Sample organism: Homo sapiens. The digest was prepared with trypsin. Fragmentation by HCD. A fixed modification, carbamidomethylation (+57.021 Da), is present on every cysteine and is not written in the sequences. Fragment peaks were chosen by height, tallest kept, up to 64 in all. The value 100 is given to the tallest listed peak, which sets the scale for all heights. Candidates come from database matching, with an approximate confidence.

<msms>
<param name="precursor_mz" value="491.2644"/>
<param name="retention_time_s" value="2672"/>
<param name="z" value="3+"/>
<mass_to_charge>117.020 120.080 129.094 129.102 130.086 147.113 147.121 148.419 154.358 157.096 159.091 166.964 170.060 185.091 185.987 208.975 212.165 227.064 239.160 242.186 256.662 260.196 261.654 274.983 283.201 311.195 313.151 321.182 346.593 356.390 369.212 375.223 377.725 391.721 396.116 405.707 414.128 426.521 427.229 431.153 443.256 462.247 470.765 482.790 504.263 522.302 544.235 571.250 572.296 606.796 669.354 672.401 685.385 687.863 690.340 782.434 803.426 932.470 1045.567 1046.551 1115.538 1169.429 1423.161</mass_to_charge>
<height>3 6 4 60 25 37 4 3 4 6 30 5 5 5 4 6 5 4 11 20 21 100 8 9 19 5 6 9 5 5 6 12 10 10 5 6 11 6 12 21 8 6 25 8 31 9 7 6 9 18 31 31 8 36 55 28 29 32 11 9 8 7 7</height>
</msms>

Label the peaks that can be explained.
129.10 y1-H2O, 130.09 y1-NH3, 147.11 y1, 157.10 a2, 159.09 Imm-W, 185.09 b2, 242.19 y2-H2O, 260.20 y2, 261.65 b5-H2O++, 375.22 y3, 391.72 b7++, 427.23 b4, 431.15 int. WED, 443.26 int. SNKL, 504.26 y4, 522.30 b5-H2O, 544.24 int. IWED, 606.80 b10++, 669.35 b6, 687.86 y11++, 690.34 y5, 782.43 b7, 803.43 y6, 932.47 y7

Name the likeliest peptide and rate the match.
  PSNKLEIWEDLK - confident

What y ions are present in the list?
y1, y2, y3, y4, y5, y6, y7 and y11.